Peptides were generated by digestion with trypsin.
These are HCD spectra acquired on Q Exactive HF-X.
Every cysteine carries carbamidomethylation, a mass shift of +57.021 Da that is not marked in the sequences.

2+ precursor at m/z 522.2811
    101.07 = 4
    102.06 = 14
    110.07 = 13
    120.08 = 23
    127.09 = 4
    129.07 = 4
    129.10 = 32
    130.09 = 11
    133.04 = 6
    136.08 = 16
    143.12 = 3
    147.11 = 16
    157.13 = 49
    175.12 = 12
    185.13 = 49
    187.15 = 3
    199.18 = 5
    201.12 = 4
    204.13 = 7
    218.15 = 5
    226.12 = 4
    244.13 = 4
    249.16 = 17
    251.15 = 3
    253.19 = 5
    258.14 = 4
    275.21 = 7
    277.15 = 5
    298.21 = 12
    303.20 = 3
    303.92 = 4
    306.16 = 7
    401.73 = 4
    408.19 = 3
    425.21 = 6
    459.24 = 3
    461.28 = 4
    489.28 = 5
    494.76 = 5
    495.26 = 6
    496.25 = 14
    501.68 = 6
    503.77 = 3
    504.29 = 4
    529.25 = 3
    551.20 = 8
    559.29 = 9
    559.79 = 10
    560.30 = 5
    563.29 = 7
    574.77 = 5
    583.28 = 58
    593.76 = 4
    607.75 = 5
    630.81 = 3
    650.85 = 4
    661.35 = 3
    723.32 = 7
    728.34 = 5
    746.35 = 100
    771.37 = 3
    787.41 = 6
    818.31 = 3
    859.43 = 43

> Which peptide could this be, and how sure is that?
ALIYSASYR
Certainty: secure, 99%

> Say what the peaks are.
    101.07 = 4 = ?
    102.06 = 14 = ?
    110.07 = 13 = ?
    120.08 = 23 = ?
    127.09 = 4 = ?
    129.07 = 4 = ?
    129.10 = 32 = ?
    130.09 = 11 = ?
    133.04 = 6 = ?
    136.08 = 16 = imm. Y
    143.12 = 3 = ?
    147.11 = 16 = ?
    157.13 = 49 = a2
    175.12 = 12 = y1
    185.13 = 49 = b2
    187.15 = 3 = ?
    199.18 = 5 = ?
    201.12 = 4 = ?
    204.13 = 7 = ?
    218.15 = 5 = ?
    226.12 = 4 = ?
    244.13 = 4 = ?
    249.16 = 17 = int IY-CO
    251.15 = 3 = ?
    253.19 = 5 = ?
    258.14 = 4 = ?
    275.21 = 7 = ?
    277.15 = 5 = int IY
    298.21 = 12 = b3
    303.20 = 3 = ?
    303.92 = 4 = ?
    306.16 = 7 = ?
    401.73 = 4 = ?
    408.19 = 3 = y3-NH3
    425.21 = 6 = y3
    459.24 = 3 = ?
    461.28 = 4 = b4
    489.28 = 5 = ?
    494.76 = 5 = ?
    495.26 = 6 = ?
    496.25 = 14 = y4
    501.68 = 6 = ?
    503.77 = 3 = ?
    504.29 = 4 = ?
    529.25 = 3 = ?
    551.20 = 8 = ?
    559.29 = 9 = ?
    559.79 = 10 = ?
    560.30 = 5 = ?
    563.29 = 7 = ?
    574.77 = 5 = ?
    583.28 = 58 = y5
    593.76 = 4 = ?
    607.75 = 5 = ?
    630.81 = 3 = ?
    650.85 = 4 = ?
    661.35 = 3 = ?
    723.32 = 7 = ?
    728.34 = 5 = y6-H2O
    746.35 = 100 = y6
    771.37 = 3 = ?
    787.41 = 6 = ?
    818.31 = 3 = ?
    859.43 = 43 = y7

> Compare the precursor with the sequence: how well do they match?
Error in ppm: +2.8 (calculated m/z 522.2796).

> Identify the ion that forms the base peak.
You are looking at y6 at m/z 746.35, which corresponds to the last 6 residues (YSASYR), charge 1+.

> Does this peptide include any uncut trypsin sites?
None.